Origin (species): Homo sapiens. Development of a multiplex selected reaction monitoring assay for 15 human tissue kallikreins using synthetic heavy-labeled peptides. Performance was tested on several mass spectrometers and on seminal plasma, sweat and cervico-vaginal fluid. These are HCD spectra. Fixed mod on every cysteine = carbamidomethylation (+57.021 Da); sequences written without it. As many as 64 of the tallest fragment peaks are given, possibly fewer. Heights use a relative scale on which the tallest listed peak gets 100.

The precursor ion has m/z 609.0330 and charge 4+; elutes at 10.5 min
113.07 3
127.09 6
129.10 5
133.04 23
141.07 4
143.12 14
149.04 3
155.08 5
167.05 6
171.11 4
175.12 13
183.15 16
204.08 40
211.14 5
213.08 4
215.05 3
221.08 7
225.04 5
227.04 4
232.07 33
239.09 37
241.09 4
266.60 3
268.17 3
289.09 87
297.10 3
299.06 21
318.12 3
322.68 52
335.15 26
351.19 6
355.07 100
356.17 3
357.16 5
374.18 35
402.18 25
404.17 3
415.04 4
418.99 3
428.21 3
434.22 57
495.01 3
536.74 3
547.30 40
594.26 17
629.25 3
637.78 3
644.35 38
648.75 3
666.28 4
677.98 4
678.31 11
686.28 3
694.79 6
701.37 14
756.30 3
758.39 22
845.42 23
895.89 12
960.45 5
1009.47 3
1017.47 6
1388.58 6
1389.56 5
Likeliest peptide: CAGIPDSKKNACNGDSGGPLVCR, confident
Mods: only the fixed ones
Theoretical neutral mass: 2432.0995 Da
Precursor mass error: +1.4 ppm
Share of listed intensity explained: 67%
Source protein: Kallikrein-7 (KLK7, P49862)
Protein's organism: Homo sapiens
Precursor neutral mass: 2432.103 Da
Order not fixed by the main ion series: C1-A2, P5-N13
Assignments:
113.07 3 unknown
127.09 6 GP-28 internal
129.10 5 unknown
133.04 23 a1
141.07 4 unknown
143.12 14 GI-28 internal
149.04 3 unknown
155.08 5 GP internal
167.05 6 unknown
171.11 4 GI internal
175.12 13 y1
183.15 16 IP-28 internal
204.08 40 a2
211.14 5 IP internal
213.08 4 PD internal
215.05 3 unknown
221.08 7 unknown
225.04 5 unknown
227.04 4 unknown
232.07 33 b2
239.09 37 unknown
241.09 4 unknown
266.60 3 unknown
268.17 3 GIP internal
289.09 87 b3
297.10 3 unknown
299.06 21 unknown
318.12 3 y2-17
322.68 52 y5^2
335.15 26 y2
351.19 6 y6^2
355.07 100 unknown
356.17 3 unknown
357.16 5 unknown
374.18 35 a4
402.18 25 b4
404.17 3 unknown
415.04 4 unknown
418.99 3 unknown
428.21 3 PDSK internal
434.22 57 y3
495.01 3 unknown
536.74 3 unknown
547.30 40 y4
594.26 17 unknown
629.25 3 unknown
637.78 3 unknown
644.35 38 y5
648.75 3 unknown
666.28 4 unknown
677.98 4 y19^3
678.31 11 unknown
686.28 3 unknown
694.79 6 unknown
701.37 14 y6
756.30 3 unknown
758.39 22 y7
845.42 23 y8
895.89 12 unknown
960.45 5 y9
1009.47 3 unknown
1017.47 6 y10
1388.58 6 unknown
1389.56 5 unknown